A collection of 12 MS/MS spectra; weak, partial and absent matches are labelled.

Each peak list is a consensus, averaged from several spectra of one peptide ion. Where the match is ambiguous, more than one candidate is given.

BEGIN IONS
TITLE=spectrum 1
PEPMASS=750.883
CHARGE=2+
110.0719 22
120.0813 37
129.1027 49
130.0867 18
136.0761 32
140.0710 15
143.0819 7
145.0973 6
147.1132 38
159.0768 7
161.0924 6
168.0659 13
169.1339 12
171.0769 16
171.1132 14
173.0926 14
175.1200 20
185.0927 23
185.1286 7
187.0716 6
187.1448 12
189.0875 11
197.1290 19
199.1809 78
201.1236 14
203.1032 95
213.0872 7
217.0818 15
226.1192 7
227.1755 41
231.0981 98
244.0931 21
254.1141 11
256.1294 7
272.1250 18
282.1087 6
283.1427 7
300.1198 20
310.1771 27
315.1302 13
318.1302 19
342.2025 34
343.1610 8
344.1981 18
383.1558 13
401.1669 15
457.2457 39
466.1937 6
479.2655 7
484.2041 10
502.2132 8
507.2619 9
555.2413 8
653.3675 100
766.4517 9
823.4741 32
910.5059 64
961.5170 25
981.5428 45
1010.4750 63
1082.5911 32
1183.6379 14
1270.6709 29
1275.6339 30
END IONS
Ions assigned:
120.0813,imm(F)
129.1027,y1-18
130.0867,y1-17
136.0761,imm(Y)
145.0973,int. TA-28
147.1132,y1
159.0768,int. AS
161.0924,int. ST-28
169.1339,int. PV-28
171.0769,int. ST-18
171.1132,int. GL
173.0926,int. TA
189.0875,int. ST
197.1290,int. PV
203.1032,a2
213.0872,b2-18
217.0818,int. ES
231.0981,b2
300.1198,b3-18
310.1771,y2
318.1302,b3
344.1981,int. PVF
401.1669,b4-18
457.2457,y3
502.2132,b5-18
507.2619,int. PVFY
653.3675,y5
766.4517,y6
823.4741,y7
910.5059,y8
981.5428,y9
1082.5911,y10
1183.6379,y11
1270.6709,y12
Sequences that fit:
1. TESTTASGLPVFYK: very high, 99%

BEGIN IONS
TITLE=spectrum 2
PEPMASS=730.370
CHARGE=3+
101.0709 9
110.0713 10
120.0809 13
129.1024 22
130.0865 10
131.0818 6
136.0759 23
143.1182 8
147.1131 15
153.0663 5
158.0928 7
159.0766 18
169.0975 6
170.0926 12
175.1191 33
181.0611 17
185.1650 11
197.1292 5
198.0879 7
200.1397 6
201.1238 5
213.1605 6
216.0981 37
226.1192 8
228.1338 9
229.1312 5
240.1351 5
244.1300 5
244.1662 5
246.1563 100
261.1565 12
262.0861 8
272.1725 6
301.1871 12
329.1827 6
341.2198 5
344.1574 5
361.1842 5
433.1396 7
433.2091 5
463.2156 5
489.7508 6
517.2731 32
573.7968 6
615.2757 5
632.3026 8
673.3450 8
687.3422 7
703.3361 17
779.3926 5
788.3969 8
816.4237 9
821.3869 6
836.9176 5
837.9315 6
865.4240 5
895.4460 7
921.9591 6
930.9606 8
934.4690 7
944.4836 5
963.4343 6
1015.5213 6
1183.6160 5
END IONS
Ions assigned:
101.0709,imm(Q)
131.0818,a2
158.0928,y1-17
159.0766,b2
169.0975,int. PA
175.1191,y1
185.1650,int. VI-28
198.0879,b3-18
213.1605,int. VI
216.0981,b3
228.1338,int. GGL
229.1312,y2-17
240.1351,int. PAA
246.1563,y2
301.1871,a4
329.1827,b4
341.2198,int. VIGA
344.1574,y3-17
361.1842,y3
517.2731,y5
615.2757,y6-17
632.3026,y6
703.3361,y7
816.4237,y8
895.4460,y18^2
921.9591,y19-18^2
930.9606,y19^2
944.4836,y9
1015.5213,y10
1183.6160,y12
Sequences that fit:
1. TGGLADVIGALPAAQIADGVDAR plus a potassium ion in place of a proton (+37.956 Da), site not determined: very high, 99%

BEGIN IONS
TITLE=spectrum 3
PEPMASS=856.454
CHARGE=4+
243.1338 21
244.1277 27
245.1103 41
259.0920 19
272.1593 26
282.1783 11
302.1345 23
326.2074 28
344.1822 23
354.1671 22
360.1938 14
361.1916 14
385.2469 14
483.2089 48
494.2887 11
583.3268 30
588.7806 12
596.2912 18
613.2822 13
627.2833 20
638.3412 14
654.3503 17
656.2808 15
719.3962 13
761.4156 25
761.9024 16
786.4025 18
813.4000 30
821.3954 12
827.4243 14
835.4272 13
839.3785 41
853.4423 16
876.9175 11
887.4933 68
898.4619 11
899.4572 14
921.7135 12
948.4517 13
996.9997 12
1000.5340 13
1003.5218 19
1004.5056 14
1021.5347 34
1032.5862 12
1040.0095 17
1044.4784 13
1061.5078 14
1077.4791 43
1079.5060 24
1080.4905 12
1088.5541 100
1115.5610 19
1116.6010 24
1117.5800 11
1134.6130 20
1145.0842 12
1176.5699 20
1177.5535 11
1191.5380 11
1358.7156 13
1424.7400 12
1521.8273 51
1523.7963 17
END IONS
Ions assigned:
272.1593,b3
282.1783,int. PAL
385.2469,b4
494.2887,y4
761.4156,y13^2
786.4025,y6
835.4272,b8-18
853.4423,b8
1000.5340,y8
1003.5218,b10-18
1021.5347,b10
1040.0095,y18^2
1088.5541,y19^2
1115.5610,y9
1116.6010,b11-18
1134.6130,b11
1145.0842,y20^2
1424.7400,y12
1521.8273,y13
Sequences that fit:
1. TGLITFYGPALIPSFGEHPPLVDITYESFIK: high, 90%

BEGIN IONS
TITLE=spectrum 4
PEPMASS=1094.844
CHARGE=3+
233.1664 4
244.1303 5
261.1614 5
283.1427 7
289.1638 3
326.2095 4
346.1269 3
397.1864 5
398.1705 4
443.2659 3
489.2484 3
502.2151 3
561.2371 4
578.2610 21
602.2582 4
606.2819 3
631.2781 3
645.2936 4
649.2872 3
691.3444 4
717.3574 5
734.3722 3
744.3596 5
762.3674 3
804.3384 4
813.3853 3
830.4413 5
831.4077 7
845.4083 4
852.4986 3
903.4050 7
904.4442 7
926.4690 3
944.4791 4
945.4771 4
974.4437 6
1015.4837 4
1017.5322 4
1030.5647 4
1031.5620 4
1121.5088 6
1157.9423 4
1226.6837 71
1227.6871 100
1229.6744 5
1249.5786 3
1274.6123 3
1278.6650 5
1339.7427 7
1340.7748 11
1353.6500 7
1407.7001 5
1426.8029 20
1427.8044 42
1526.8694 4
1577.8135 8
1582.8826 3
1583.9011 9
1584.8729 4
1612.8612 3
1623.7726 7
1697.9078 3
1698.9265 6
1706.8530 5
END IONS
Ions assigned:
561.2371,y5-17
578.2610,y5
602.2582,b5
691.3444,y6
804.3384,b7
903.4050,b8
974.4437,b9
1121.5088,b10
1249.5786,b11
1623.7726,b14
Sequences that fit:
1. SRQDDAMVAFQNFIKNYPDSTYLPNANY: high, 90%

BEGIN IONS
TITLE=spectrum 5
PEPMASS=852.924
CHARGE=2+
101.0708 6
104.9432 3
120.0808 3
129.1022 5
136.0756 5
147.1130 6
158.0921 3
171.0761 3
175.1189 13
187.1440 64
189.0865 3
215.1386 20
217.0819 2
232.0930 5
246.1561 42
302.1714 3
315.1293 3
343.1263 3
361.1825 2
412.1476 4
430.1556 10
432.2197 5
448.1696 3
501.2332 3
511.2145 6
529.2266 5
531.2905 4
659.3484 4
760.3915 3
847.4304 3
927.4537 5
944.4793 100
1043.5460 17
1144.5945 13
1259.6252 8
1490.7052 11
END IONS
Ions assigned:
101.0708,imm(Q)
158.0921,y1-17
171.0761,int. ST-18
175.1189,y1
187.1440,a2
189.0865,int. ST
215.1386,b2
217.0819,int. N[Deamidated]T
232.0930,int. SGS
246.1561,y2
302.1714,b3
361.1825,y3
432.2197,y4
531.2905,y5
659.3484,y6
760.3915,y7
847.4304,y8
944.4793,y9
1043.5460,y10
1144.5945,y11
1259.6252,y12
1490.7052,y15
Sequences that fit:
1. TISGSN[Deamidated]TVPSTQVADAR: very high, 99%

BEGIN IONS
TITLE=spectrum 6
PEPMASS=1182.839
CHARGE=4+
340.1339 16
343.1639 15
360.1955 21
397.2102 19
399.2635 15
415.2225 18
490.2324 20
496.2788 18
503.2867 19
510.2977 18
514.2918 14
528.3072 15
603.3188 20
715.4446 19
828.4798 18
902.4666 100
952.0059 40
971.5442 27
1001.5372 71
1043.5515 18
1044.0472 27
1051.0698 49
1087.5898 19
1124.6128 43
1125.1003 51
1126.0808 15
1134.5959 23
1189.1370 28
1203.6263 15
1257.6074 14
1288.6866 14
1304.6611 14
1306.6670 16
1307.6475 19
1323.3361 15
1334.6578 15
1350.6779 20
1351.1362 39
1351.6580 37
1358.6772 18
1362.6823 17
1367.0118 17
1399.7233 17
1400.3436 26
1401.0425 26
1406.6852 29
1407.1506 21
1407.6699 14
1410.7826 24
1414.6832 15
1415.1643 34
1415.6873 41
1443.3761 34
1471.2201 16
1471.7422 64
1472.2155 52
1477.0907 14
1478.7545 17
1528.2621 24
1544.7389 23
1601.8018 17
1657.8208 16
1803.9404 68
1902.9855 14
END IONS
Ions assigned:
343.1639,int. VNE
397.2102,b4-18
399.2635,int. LTLA
415.2225,b4
496.2788,b5-18
503.2867,y4
514.2918,b5
715.4446,y6
902.4666,y15^2
952.0059,y16^2
1001.5372,y17^2
1051.0698,y18^2
1124.6128,y19^2
1125.1003,y19^2 isotope
1189.1370,y20^2
1478.7545,y12
1803.9404,y15
1902.9855,y16
Sequences that fit:
1. SVVEVMGRYC[Carbamidomethyl]GDLTLAAAIAGGC[Carbamidomethyl]EFVVVPEVEFSREDLVNEIK: high, 90%

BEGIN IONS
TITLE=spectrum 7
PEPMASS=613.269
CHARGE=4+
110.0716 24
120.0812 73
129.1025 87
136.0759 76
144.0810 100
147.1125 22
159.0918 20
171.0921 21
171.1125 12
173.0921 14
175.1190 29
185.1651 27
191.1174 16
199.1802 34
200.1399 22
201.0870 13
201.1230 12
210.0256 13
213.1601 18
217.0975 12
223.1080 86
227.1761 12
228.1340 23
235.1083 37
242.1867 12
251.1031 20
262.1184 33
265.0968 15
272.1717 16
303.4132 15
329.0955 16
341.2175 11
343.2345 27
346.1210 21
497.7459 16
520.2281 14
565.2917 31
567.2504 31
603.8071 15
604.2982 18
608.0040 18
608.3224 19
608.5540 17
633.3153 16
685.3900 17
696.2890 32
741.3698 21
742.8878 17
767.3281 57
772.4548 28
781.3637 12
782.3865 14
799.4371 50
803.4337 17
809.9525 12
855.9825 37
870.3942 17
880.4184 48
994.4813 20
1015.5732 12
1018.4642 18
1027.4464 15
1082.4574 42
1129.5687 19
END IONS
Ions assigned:
110.0716,imm(H)
120.0812,imm(F)
136.0759,imm(Y)
159.0918,imm(W)
175.1190,y1
223.1080,a2
251.1031,b2
603.8071,y9-17^2
604.2982,y5-17
696.2890,y16^3
781.3637,y6
Sequences that fit:
1. SYIDDEYM[Oxidation]GHKWQC[Carbamidomethyl]VEFAR: low, 60%

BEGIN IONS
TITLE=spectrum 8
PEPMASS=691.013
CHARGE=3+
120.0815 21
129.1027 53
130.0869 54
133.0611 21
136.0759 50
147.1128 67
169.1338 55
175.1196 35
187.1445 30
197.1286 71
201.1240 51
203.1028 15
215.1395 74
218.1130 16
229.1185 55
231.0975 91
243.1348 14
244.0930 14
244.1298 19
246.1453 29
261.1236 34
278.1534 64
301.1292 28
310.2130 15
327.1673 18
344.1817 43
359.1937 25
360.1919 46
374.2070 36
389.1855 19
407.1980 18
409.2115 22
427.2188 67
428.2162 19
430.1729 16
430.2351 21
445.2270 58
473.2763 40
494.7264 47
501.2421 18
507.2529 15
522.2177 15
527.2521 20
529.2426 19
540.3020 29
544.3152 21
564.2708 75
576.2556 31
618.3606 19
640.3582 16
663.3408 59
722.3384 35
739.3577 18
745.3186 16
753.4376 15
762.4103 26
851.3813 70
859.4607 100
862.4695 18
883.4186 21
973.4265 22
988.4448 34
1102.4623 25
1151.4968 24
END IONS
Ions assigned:
175.1196,y1
187.1445,a2
197.1286,b2-18
215.1395,b2
244.1298,int. VSG
427.2188,int. LSEP
428.2162,int. LSEP isotope
430.2351,y9^2
507.2529,y5
564.2708,y6
663.3408,y7
722.3384,b6-17
739.3577,b6
762.4103,y8
859.4607,y9
883.4186,b8
Sequences that fit:
1. TIHC[Carbamidomethyl]QVSGLSEPVVGTGSSR: high, 90%

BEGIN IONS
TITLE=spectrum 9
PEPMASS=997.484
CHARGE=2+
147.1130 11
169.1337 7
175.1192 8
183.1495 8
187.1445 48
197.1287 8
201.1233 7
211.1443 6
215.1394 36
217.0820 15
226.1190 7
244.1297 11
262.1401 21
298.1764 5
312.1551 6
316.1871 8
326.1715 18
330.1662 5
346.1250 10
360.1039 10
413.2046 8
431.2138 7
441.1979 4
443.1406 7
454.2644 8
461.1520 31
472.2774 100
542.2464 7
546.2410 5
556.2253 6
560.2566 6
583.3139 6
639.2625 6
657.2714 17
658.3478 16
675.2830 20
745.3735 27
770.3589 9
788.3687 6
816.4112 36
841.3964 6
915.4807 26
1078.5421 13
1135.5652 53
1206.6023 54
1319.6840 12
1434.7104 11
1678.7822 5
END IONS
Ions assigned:
147.1130,y1
183.1495,int. PL-28
187.1445,a2
197.1287,b2-18
211.1443,int. PL
215.1394,b2
217.0820,int. TD
244.1297,y2-18
262.1401,y2
298.1764,b3-18
312.1551,int. LTD-18
316.1871,b3
326.1715,int. PLD
330.1662,int. LTD
346.1250,int. TDE
360.1039,int. DED
413.2046,b4-18
431.2138,b4
454.2644,y4-18
461.1520,int. TDED
472.2774,y4
542.2464,b5-18
560.2566,b5
583.3139,y5-18
657.2714,b6-18
658.3478,y6
675.2830,b6
745.3735,y7
770.3589,b7-18
788.3687,b7
816.4112,y8
841.3964,b8-18
915.4807,y9
1078.5421,y10
1135.5652,y11
1206.6023,y12
1319.6840,y13
1434.7104,y14
1678.7822,y16
Sequences that fit:
1. TLTDEDIAGYVASGEPLDK: very high, 99%

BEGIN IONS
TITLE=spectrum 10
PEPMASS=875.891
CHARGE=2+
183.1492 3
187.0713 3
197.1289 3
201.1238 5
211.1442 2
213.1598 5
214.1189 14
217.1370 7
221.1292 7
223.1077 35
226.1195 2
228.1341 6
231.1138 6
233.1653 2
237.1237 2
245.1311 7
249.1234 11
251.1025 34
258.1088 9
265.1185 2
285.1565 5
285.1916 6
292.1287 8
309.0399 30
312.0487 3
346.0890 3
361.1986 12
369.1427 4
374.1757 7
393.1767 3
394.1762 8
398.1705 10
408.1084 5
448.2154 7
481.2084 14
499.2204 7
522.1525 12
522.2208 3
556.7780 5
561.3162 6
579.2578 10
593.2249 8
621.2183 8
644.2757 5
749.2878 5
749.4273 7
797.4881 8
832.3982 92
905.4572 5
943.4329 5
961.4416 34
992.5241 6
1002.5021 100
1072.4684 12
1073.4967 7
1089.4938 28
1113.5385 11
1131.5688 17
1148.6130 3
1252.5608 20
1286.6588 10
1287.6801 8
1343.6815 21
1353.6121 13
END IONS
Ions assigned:
187.0713,int. AD
221.1292,int. FT-28
223.1077,a2
231.1138,int. VM
237.1237,int. TY-28
249.1234,int. FT
251.1025,b2
258.1088,int. QE
265.1185,int. TY
292.1287,int. YQ
393.1767,int. TYQ
398.1705,b3
448.2154,y4
499.2204,b4
522.2208,int. TYQE
579.2578,y5
644.2757,b5-18
832.3982,y8
943.4329,y9-18
961.4416,y9
1072.4684,y10-17
1089.4938,y10
1252.5608,y11
1353.6121,y12
Sequences that fit:
1. SYFTYQEPGVMSADR: very high, 99%

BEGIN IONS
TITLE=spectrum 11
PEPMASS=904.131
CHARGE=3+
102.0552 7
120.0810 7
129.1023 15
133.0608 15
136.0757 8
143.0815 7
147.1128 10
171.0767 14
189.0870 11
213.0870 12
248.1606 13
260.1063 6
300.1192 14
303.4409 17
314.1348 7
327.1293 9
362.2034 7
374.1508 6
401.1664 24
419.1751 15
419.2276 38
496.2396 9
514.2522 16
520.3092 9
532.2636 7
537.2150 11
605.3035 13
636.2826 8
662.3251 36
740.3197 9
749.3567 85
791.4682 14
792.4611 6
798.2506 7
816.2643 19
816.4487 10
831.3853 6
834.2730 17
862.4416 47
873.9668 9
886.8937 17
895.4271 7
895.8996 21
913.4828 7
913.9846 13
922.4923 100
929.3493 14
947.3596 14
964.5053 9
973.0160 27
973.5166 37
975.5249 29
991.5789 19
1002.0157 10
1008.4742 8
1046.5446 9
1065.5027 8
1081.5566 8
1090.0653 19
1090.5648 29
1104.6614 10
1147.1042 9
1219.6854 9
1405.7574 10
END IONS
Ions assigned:
102.0552,imm(E)
120.0810,imm(F)
129.1023,y1-18
147.1128,y1
171.0767,b2-18
189.0870,b2
248.1606,y2
300.1192,b3-18
314.1348,int. TPD
327.1293,int. PDN
401.1664,b4-18
419.1751,b4
514.2522,b5-18
520.3092,y5
532.2636,b5
791.4682,y8
792.4611,y8 isotope
816.4487,y16^2
873.9668,y17^2
913.4828,y18-18^2
913.9846,y18-17^2
922.4923,y18^2
964.5053,y19-17^2
973.0160,y19^2
973.5166,y19^2 isotope
991.5789,y10
1046.5446,y20^2
1081.5566,y21-17^2
1090.0653,y21^2
1090.5648,y21^2 isotope
1104.6614,y11
1219.6854,y12
Sequences that fit:
1. STETLSFTPDNINADISLGTLSGKTK: very high, 99%

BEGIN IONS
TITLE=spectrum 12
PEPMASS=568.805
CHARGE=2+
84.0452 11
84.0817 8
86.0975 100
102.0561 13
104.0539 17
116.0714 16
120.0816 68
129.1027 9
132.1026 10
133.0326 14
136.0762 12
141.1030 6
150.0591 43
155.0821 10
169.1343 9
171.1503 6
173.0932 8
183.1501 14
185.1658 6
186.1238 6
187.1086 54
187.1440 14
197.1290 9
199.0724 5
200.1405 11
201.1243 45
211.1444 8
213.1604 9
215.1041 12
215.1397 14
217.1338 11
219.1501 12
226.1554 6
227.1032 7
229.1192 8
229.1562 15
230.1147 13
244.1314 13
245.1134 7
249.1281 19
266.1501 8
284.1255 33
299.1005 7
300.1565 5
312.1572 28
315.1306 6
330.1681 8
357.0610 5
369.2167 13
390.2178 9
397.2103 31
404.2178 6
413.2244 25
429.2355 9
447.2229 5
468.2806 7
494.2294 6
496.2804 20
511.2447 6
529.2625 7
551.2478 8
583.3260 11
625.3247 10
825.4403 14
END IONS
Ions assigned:
84.0452,imm(E-18)
86.0975,imm(L/I)
102.0561,imm(E)
104.0539,imm(M)
120.0816,imm(F)
150.0591,y1
187.1440,a2
197.1290,b2-18
215.1397,b2
249.1281,y2
312.1572,b3-17
315.1306,int. NAE
511.2447,b5-18
529.2625,b5
625.3247,b6-17
Sequences that fit:
1. TLNAEIVFVM: high, 90%

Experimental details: The sample comes from Escherichia coli. For these spectra the fragmentation method was HCD.